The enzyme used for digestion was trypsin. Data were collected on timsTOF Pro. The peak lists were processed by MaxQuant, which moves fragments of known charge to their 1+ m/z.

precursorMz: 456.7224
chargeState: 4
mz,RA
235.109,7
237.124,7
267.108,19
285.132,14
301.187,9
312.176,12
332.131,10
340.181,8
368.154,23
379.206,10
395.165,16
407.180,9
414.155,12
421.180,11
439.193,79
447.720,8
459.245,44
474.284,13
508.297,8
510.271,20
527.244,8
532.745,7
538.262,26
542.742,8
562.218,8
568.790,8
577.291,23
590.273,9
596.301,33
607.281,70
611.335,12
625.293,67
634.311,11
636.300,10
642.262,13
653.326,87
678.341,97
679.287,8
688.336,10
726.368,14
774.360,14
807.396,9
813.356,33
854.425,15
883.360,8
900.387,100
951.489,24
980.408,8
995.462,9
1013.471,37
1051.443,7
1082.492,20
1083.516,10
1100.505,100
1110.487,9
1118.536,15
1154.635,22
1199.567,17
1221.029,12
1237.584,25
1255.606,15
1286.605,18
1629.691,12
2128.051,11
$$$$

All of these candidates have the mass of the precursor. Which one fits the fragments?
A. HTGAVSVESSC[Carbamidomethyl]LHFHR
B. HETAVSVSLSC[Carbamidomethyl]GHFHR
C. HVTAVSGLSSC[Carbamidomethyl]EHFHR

Candidate B.

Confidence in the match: near certain, 99%
Assignments: b2 267.11 | internal HF 285.13 | y2 312.18 | b3 368.15 | y6²⁺ 407.18 | b4-H2O 421.18 | b4 439.19 | y3 459.25 | b5 538.26 | y4 596.30 | b6-H2O 607.28 | b6 625.29 | y5-NH3 636.30 | y5 653.33 | y6 813.36 | y7-NH3 883.36 | y7 900.39 | y8-H2O 995.46 | y8 1013.47 | y9-H2O 1082.49 | y9 1100.51 | y10 1199.57 | y11 1286.61